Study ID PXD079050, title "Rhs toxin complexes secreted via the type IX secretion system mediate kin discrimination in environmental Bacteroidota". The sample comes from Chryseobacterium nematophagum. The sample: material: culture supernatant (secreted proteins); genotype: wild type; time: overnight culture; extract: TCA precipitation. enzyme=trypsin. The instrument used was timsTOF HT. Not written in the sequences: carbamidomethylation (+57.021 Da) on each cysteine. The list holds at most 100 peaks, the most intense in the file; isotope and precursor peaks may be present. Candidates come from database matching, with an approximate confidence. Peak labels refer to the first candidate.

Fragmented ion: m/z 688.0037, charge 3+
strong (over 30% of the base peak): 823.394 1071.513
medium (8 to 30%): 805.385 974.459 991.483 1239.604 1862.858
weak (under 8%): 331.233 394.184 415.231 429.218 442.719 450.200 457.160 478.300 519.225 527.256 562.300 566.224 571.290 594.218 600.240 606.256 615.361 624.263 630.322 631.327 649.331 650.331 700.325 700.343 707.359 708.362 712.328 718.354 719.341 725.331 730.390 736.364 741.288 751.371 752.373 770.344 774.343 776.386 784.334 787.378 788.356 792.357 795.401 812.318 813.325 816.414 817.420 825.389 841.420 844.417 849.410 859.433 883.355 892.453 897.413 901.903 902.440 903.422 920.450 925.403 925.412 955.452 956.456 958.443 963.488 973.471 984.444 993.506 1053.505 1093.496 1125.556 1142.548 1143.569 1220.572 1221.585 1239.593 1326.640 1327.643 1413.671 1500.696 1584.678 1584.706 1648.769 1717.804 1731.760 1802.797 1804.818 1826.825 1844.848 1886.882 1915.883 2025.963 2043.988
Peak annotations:
- y3, 331.233
- b5, 415.231
- internal PDED, 457.160
- y4, 478.300
- y9-H2O 2+, 527.256
- b6, 562.300
- internal PDEDH, 594.218
- y5, 615.361
- b7, 649.331
- b7 M+1, 650.331
- b8-H2O, 718.354
- b8-NH3, 719.341
- y6, 730.390
- b8, 736.364
- internal PDEDHF, 741.288
- b16-NH3 2+, 784.334
- a9, 795.401
- b9-H2O, 805.385
- b9, 823.394
- y7-H2O, 841.420
- y7, 859.433
- a10, 892.453
- b18 2+, 901.903
- b10-H2O, 902.440
- y17 2+, 903.422
- b10, 920.450
- b19 2+, 958.443
- a11, 963.488
- b11-H2O, 973.471
- y8, 974.459
- b11, 991.483
- y9-H2O, 1053.505
- y9, 1071.513
- y10, 1142.548
- y11-H2O, 1221.585
- y11, 1239.604
- y12, 1326.640
- y12 M+1, 1327.643
- y13, 1413.671
- y14, 1500.696
- b16, 1584.706
- b17, 1731.760
- b18, 1802.797
- y18-H2O, 1844.848
- y18, 1862.858
- b19, 1915.883
Match: AKGSAFSSSPAPDEDHFAIK - 0.99
Mods: none; Elemental formula: C91H136N24O31; Error: +4.3 ppm; Matched intensity: 78%; Backbone bonds with an ion: 17 of 19; Residues whose order the peaks leave open: A1-K2, S4-A5